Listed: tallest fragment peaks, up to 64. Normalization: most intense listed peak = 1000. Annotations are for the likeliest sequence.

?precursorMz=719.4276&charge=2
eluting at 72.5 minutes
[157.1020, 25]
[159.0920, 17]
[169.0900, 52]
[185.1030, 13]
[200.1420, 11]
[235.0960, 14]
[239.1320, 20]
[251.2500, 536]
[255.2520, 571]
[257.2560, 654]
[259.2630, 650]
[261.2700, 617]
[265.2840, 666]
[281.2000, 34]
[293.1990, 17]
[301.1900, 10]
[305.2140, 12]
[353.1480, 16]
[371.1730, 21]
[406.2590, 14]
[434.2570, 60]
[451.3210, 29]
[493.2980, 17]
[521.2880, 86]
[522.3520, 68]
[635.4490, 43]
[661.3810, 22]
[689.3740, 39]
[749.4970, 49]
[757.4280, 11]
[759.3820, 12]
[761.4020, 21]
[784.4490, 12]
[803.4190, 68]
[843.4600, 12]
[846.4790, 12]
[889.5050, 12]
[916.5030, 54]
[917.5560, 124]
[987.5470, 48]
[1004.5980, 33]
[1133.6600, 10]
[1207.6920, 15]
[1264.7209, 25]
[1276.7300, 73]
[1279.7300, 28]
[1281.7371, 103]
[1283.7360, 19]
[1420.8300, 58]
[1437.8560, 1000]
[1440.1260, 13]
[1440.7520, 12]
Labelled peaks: y1+ = 451.3210, y2+ = 522.3520, y3+ = 635.4490, y4+ = 749.4970, y6+ = 917.5560, y7+ = 1004.5980, b1+ = 434.2570, b2+ = 521.2880, b4+ = 689.3740, b5+ = 803.4190, b6+ = 916.5030, b7+ = 987.5470, a1+ = 406.2590, a2+ = 493.2980, a4+ = 661.3810, precursor+ = 1437.8560, whole tag = 305.2140
Putative peptide: (+304.21)-ESPANLAK(+304.21)
Est. probability: 0.90
PTMs: a TMTpro tag on the N-terminus and a TMTpro tag on K8
Elemental formula: C51[13C]14H110N12[15N]4O19
Cleavages seen: 6 of 7
From protein: Phenylalanine--tRNA ligase beta subunit (Farsb, A0A9J7F7M2)
Species: Cricetulus griseus
Measured neutral mass: 1436.841 Da
Residues whose order the peaks leave open: P3-A4

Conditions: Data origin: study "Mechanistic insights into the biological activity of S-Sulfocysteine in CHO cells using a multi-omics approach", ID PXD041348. The analysed material came from Cricetulus griseus. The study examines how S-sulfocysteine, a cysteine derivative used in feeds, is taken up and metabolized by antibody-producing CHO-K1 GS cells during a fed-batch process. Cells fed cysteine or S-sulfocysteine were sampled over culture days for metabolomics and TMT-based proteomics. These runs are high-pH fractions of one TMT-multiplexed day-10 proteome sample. Sample conditions: run type: fraction series; strain: CHO-K1 GS; material: cells; extract: tryptic peptides, high pH reversed-phase fraction; fraction: fraction 3. The digestion used trypsin. The instrument in this experiment was timsTOF Pro.